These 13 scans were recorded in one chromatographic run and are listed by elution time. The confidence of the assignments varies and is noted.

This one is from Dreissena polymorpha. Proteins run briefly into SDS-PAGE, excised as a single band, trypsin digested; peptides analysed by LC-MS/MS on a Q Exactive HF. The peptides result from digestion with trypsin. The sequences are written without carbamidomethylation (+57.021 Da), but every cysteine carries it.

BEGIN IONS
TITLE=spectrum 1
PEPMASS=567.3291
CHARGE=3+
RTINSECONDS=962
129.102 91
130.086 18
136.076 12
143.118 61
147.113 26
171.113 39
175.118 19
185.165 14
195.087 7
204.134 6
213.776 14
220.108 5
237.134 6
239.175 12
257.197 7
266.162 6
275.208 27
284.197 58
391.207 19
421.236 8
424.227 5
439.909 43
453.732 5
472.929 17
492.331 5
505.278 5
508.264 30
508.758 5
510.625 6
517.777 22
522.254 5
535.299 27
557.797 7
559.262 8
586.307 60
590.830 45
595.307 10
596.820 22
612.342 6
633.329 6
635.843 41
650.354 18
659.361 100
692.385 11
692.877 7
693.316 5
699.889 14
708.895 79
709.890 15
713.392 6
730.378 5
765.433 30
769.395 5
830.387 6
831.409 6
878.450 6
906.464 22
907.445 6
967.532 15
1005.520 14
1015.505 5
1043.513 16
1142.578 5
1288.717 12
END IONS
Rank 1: GLIVHGRPSGGISGHKK
Match confidence: near certain
PTMs: none | Elemental formula: C74H126N26O20 | Calculated monoisotopic mass: 1698.9642 Da | Intensity explained: 55%
Peak labels:
- 129.10: y1-H2O
- 130.09: y1-NH3
- 143.12: a2
- 147.11: y1
- 171.11: b2
- 195.09: HG internal
- 237.13: VH internal
- 257.20: y2-H2O
- 266.16: HK internal
- 275.21: y2
- 284.20: b3
- 472.93: y14^3
- 510.63: y15^3
- 590.83: y12^2
- 650.35: y13-H2O^2
- 659.36: y13^2
- 699.89: y14-H2O^2
- 708.90: y14^2
- 713.39: b15^2
- 765.43: y15^2
- 967.53: y10
- 1288.72: b14

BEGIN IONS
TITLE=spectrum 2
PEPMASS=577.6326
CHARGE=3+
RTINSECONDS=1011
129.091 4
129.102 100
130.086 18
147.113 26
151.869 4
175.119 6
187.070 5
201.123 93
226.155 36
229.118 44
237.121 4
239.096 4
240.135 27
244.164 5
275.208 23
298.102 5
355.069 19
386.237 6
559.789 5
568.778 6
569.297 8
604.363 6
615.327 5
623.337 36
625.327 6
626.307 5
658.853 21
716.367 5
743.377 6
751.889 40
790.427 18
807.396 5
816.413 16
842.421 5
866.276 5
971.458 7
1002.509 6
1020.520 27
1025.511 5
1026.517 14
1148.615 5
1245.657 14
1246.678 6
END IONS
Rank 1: VEADAPKTEGETVEKK
Match confidence: near certain
PTMs: none | Elemental formula: C73H123N19O29 | Calculated monoisotopic mass: 1729.8734 Da | Intensity explained: 78%
Peak labels:
- 129.10: y1-H2O
- 130.09: y1-NH3
- 147.11: y1
- 187.07: AD internal
- 201.12: a2
- 226.16: PK internal
- 229.12: b2
- 275.21: y2
- 386.24: y3-H2O
- 604.36: y5
- 623.34: y11^2
- 658.85: y12^2
- 716.37: y13^2
- 743.38: y14-NH3^2
- 751.89: y14^2
- 790.43: y7
- 807.40: y15-H2O^2
- 816.41: y15^2
- 1002.51: y9-H2O
- 1020.52: y9
- 1148.62: y10
- 1245.66: y11

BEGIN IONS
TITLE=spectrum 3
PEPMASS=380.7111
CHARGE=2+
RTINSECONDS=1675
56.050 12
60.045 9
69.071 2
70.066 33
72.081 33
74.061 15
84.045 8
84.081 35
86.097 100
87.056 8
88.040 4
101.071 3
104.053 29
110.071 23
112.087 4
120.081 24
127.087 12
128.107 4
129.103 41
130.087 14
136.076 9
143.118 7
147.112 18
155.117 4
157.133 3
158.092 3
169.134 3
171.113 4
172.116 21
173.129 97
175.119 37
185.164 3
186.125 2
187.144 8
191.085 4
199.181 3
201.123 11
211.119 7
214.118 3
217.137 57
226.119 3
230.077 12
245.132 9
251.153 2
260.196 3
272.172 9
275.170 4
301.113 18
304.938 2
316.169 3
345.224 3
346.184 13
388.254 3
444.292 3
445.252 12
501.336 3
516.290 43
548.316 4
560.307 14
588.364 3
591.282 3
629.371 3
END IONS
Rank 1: MLAVGNR
Match confidence: near certain
PTMs: none | Elemental formula: C31H57N11O9S | Calculated monoisotopic mass: 759.4061 Da | Intensity explained: 40%
Peak labels:
- 72.08: immonium V
- 86.10: immonium L/I
- 87.06: immonium N
- 104.05: immonium M
- 112.09: immonium R-NH3
- 158.09: y1-NH3
- 175.12: y1
- 217.14: a2
- 245.13: b2
- 316.17: b3
- 346.18: y3
- 445.25: y4
- 516.29: y5
- 629.37: y6

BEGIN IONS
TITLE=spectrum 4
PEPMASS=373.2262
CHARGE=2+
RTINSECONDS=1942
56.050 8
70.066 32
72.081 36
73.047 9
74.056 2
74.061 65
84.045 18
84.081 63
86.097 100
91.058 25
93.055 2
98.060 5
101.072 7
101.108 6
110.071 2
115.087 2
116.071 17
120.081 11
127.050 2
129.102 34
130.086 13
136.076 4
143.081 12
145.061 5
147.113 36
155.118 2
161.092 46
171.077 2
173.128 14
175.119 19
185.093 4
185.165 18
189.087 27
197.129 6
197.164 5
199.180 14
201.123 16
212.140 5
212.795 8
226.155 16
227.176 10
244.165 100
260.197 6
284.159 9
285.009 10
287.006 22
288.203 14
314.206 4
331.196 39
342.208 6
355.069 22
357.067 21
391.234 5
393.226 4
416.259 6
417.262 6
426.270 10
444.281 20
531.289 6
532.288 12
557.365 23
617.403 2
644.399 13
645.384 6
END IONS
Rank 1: TSLLSPK
Match confidence: near certain
PTMs: none | Elemental formula: C33H60N8O11 | Calculated monoisotopic mass: 744.4382 Da | Intensity explained: 65%
Peak labels:
- 70.07: immonium P
- 74.06: a1
- 84.08: immonium K-NH3
- 86.10: immonium L/I
- 101.11: immonium K
- 129.10: y1-H2O
- 130.09: y1-NH3
- 147.11: y1
- 161.09: a2
- 171.08: b2-H2O
- 173.13: SL-CO internal
- 185.09: SP internal
- 189.09: b2
- 199.18: LL-CO internal
- 201.12: SL internal
- 226.16: y2-H2O
- 227.18: LL internal
- 244.17: y2
- 284.16: b3-H2O
- 314.21: SLL internal
- 331.20: y3
- 426.27: y4-H2O
- 444.28: y4
- 557.37: y5
- 644.40: y6

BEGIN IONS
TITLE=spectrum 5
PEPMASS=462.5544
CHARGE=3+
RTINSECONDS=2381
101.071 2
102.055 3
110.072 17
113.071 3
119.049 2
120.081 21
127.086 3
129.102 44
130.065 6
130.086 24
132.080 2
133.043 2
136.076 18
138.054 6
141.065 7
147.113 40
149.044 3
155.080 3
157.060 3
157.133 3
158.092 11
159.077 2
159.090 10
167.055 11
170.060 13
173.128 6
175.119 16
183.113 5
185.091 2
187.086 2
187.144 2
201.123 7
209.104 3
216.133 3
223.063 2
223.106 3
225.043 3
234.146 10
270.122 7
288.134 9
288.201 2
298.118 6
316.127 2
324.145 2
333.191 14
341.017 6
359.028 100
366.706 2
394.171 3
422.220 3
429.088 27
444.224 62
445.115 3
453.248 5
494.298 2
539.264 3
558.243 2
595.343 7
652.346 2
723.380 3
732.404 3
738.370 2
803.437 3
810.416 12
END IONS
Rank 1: NAM[Oxidation]SYAHTFLSK
Match confidence: near certain
PTMs: oxidation on M3 | Elemental formula: C61H92N16O19S | Calculated monoisotopic mass: 1384.6445 Da | Intensity explained: 33%
Peak labels:
- 110.07: immonium H
- 120.08: immonium F
- 129.10: y1-H2O
- 130.09: y1-NH3
- 136.08: immonium Y
- 147.11: y1
- 158.09: a2
- 216.13: y2-H2O
- 234.15: y2
- 366.71: y6^2
- 494.30: y4
- 595.34: y5
- 732.40: y6
- 803.44: y7

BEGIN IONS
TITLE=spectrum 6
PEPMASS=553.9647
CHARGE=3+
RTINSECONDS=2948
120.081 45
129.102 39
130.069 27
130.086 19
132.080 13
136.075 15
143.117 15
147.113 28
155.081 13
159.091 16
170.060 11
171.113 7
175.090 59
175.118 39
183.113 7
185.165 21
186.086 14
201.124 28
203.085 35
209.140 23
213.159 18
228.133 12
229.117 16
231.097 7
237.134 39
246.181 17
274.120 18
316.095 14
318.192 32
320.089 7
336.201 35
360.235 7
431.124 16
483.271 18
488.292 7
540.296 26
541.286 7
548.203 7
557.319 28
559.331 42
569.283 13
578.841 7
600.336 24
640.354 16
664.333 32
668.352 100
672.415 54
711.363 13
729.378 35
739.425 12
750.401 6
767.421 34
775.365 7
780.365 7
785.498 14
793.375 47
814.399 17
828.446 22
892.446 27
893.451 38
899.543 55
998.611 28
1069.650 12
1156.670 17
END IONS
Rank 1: MAATESAVNILAQGKR
Match confidence: near certain
PTMs: none | Elemental formula: C69H122N22O23S | Calculated monoisotopic mass: 1658.8774 Da | Intensity explained: 27%
Peak labels:
- 175.09: a2
- 175.12: y1
- 203.09: b2
- 274.12: b3
- 360.24: y3
- 488.29: y4
- 559.33: y5
- 578.84: y11^2
- 672.42: y6
- 785.50: y7
- 899.54: y8
- 998.61: y9
- 1069.65: y10
- 1156.67: y11
Apparently also in the isolation window: HVVFGQVVEGM[Oxidation]DVVK/3 at m/z 553.62, with y1 147.11, b2 237.13, y2 246.18, b3 336.20, b4 483.27, b5 540.30, y6 664.33, b6 668.35, b7 767.42, y7 793.38, y8 892.45

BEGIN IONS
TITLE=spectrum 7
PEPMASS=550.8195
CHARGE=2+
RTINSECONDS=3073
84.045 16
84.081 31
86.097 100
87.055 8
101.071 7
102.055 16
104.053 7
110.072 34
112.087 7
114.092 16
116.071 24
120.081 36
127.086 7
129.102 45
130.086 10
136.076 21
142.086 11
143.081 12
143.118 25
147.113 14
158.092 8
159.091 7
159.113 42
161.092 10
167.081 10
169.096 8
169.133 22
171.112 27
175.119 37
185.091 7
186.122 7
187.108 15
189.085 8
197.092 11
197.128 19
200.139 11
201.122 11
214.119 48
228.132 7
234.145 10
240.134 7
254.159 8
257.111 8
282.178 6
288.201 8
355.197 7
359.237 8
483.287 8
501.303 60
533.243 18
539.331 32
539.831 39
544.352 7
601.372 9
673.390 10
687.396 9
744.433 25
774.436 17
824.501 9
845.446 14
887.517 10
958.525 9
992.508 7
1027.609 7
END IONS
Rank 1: VNLSSVPGISK
Match confidence: near certain
PTMs: none | Elemental formula: C48H85N13O16 | Calculated monoisotopic mass: 1099.6237 Da | Intensity explained: 36%
Peak labels:
- 84.08: immonium K-NH3
- 86.10: immonium L/I
- 87.06: immonium N
- 129.10: y1-H2O
- 130.09: y1-NH3
- 147.11: y1
- 186.12: a2
- 197.09: b2-NH3
- 214.12: b2
- 234.15: y2
- 355.20: PGIS internal
- 483.29: y5-H2O
- 501.30: y5
- 687.40: y7
- 774.44: y8
- 887.52: y9

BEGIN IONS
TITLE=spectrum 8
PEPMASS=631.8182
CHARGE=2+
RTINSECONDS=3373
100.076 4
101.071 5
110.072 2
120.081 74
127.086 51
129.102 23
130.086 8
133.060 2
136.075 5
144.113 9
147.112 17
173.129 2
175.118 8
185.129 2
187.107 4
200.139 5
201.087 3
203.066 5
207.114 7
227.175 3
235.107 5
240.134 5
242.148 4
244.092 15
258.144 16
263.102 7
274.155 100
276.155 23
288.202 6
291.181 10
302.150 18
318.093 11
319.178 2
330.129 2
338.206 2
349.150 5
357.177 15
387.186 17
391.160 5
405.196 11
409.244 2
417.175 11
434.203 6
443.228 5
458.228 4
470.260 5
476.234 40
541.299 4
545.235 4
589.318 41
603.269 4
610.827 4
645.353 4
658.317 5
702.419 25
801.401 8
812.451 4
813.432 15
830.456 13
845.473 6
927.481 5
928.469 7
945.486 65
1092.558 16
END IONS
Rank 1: SFNLVVCPNGR
Match confidence: likely
Peak labels:
- 120.08: immonium F
- 175.12: y1
- 207.11: a2
- 235.11: b2
- 349.15: b3
- 603.27: y5
- 801.40: y7

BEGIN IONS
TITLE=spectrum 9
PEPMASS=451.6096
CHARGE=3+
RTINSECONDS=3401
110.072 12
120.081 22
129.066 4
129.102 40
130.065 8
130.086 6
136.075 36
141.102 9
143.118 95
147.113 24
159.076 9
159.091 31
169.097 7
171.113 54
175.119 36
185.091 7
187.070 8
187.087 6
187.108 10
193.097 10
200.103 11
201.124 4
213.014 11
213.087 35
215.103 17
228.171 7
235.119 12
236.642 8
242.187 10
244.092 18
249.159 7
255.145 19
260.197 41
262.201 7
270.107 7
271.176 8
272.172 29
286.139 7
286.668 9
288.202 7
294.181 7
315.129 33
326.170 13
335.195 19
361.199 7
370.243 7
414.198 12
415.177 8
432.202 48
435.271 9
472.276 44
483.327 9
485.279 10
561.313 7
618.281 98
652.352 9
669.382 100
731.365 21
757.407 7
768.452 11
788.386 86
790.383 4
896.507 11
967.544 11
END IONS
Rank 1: LKQILDAVPDIK
Match confidence: very likely
PTMs: none | Elemental formula: C62H109N15O18 | Calculated monoisotopic mass: 1351.8075 Da | Intensity explained: 15%
Peak labels:
- 129.10: y1-H2O
- 130.09: y1-NH3
- 147.11: y1
- 236.64: y4^2
- 242.19: b2
- 260.20: y2
- 370.24: b3
- 472.28: y4
- 483.33: b4
- 757.41: y7
Apparently also in the isolation window: AVVDAGAVPHFLR/3 at m/z 451.25, with b2 171.11, y1 175.12, y2 288.20, y3 435.27, y5 669.38, y6 768.45, y8 896.51, y9 967.54

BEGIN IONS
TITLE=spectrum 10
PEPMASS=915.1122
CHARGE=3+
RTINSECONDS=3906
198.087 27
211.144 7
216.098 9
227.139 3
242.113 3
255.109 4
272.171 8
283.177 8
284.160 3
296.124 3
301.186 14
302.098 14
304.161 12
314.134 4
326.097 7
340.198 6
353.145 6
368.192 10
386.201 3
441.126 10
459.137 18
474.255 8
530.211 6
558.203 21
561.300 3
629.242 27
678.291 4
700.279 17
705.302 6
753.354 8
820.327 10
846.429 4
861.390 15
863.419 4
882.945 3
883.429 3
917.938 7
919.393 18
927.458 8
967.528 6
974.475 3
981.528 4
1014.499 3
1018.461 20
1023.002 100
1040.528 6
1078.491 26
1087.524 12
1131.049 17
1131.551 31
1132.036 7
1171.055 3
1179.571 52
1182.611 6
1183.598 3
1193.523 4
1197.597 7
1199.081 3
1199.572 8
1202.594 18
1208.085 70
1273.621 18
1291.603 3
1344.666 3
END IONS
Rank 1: GTGLGPSEPLLSEGRVDSEAINMEER
Match confidence: near certain
PTMs: none | Elemental formula: C113H187N33O44S | Calculated monoisotopic mass: 2742.3130 Da | Intensity explained: 57%
Peak labels:
- 198.09: b3-H2O
- 211.14: PL internal
- 216.10: b3
- 242.11: GPS internal
- 296.12: PSE-H2O internal
- 304.16: y2
- 314.13: PSE internal
- 368.19: b5-H2O
- 386.20: b5
- 678.29: y5
- 753.35: y13^2
- 861.39: y15^2
- 917.94: y16^2
- 974.48: y17^2
- 1014.50: y18-NH3^2
- 1023.00: y18^2
- 1078.49: y9
- 1087.52: y19^2
- 1131.05: y20^2
- 1131.55: y20^2 isotope
- 1171.06: y21-NH3^2
- 1179.57: y21^2
- 1193.52: y10
- 1199.08: y22-H2O^2
- 1199.57: y22-NH3^2
- 1208.09: y22^2

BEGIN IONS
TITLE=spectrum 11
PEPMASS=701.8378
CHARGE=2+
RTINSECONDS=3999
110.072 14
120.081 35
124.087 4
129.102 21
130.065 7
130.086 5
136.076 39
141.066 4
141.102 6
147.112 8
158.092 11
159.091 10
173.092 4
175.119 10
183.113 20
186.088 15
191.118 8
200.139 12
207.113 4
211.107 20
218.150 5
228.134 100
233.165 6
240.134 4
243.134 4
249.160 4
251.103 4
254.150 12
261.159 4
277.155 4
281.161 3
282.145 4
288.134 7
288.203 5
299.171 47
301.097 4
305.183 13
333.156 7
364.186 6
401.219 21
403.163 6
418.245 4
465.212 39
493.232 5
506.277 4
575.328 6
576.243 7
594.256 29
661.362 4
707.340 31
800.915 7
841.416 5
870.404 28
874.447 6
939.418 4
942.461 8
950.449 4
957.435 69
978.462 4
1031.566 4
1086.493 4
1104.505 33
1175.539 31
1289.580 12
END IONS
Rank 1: INAFSYLECSAK
Match confidence: near certain
PTMs: only the fixed ones | Elemental formula: C62H95N15O20S | Calculated monoisotopic mass: 1401.6599 Da | Intensity explained: 77%
Peak labels:
- 120.08: immonium F
- 129.10: y1-H2O
- 130.09: y1-NH3
- 136.08: immonium Y
- 147.11: y1
- 158.09: NA-CO internal
- 186.09: NA internal
- 200.14: a2
- 211.11: b2-NH3
- 218.15: y2
- 228.13: b2
- 243.13: LE internal
- 249.16: YL-CO internal
- 251.10: SY internal
- 277.16: YL internal
- 281.16: b3-H2O
- 282.15: b3-NH3
- 299.17: b3
- 305.18: y3
- 333.16: NAF internal
- 364.19: SYL internal
- 403.16: LEC internal
- 465.21: y4
- 493.23: SYLE internal
- 576.24: y5-H2O
- 594.26: y5
- 707.34: y6
- 870.40: y7
- 939.42: y8-H2O
- 957.44: y8
- 1086.49: y9-H2O
- 1104.51: y9
- 1175.54: y10
- 1289.58: y11

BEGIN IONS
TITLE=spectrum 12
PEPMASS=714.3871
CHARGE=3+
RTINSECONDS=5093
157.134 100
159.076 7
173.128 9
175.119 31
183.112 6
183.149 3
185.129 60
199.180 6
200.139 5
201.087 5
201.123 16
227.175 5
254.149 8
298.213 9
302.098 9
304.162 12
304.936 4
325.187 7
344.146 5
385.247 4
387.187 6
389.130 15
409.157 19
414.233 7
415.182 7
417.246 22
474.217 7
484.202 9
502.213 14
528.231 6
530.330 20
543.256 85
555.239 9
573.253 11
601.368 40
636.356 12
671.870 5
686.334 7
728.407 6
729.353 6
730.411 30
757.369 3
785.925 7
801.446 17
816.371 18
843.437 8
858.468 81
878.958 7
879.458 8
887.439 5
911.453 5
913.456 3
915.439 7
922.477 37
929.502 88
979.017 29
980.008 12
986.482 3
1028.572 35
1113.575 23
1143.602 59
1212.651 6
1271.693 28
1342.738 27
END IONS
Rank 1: AIISADDLAKDVAGAEALLER
Match confidence: near certain
PTMs: none | Elemental formula: C92H157N25O33 | Calculated monoisotopic mass: 2140.1376 Da | Intensity explained: 79%
Peak labels:
- 157.13: a2
- 159.08: SA internal
- 173.13: IS-CO internal
- 175.12: y1
- 183.11: IS-H2O internal
- 185.13: b2
- 199.18: II-CO internal
- 200.14: AK internal
- 201.09: AE internal
- 201.12: IS internal
- 227.18: II internal
- 298.21: b3
- 302.10: ADD internal
- 304.16: y2
- 344.15: DDL internal
- 385.25: b4
- 387.19: ISAD internal
- 389.13: SADD internal
- 414.23: AKDV internal
- 415.18: ADDL internal
- 417.25: y3
- 530.33: y4
- 601.37: y5
- 636.36: y12^2
- 671.87: y13^2
- 686.33: b7
- 728.41: y14^2
- 730.41: y6
- 785.93: y15^2
- 801.45: y7
- 843.44: y16^2
- 858.47: y8
- 878.96: y17^2
- 879.46: y17^2 isotope
- 922.48: y18^2
- 929.50: y9
- 979.02: y19^2
- 1028.57: y10
- 1113.58: b11
- 1143.60: y11
- 1212.65: b12
- 1271.69: y12
- 1342.74: y13

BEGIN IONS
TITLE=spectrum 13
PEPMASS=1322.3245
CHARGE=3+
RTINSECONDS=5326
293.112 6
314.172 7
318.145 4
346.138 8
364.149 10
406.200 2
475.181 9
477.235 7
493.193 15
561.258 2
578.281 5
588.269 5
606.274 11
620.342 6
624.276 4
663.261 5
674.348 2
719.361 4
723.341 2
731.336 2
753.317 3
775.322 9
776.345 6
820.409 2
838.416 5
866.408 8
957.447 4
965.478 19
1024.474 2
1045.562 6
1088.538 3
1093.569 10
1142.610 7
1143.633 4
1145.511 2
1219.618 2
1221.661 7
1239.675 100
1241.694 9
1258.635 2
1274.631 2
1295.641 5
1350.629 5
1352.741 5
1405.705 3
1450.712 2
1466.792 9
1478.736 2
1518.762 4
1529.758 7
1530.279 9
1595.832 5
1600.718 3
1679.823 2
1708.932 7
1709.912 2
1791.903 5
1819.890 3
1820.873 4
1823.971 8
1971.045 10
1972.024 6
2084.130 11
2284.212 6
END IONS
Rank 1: EYAEILTSPEDGYNVTVLFDLENIPPNWEELVKK
Match confidence: near certain
PTMs: none | Elemental formula: C182H274N40O59 | Calculated monoisotopic mass: 3963.9670 Da | Intensity explained: 64%
Peak labels:
- 293.11: b2
- 314.17: AEI internal
- 346.14: b3-H2O
- 364.15: b3
- 475.18: b4-H2O
- 477.24: YAEI internal
- 493.19: b4
- 578.28: a5
- 588.27: b5-H2O
- 606.27: b5
- 620.34: y10^2
- 624.28: PPNWE internal
- 719.36: b6
- 753.32: PPNWEE internal
- 820.41: b7
- 1045.56: y8
- 1142.61: y9
- 1221.66: y10-H2O
- 1239.68: y10
- 1352.74: y11
- 1466.79: y12
- 1529.76: y26^2
- 1595.83: y13
- 1708.93: y14
- 1823.97: y15
- 1971.05: y16
- 2084.13: y17
- 2284.21: y19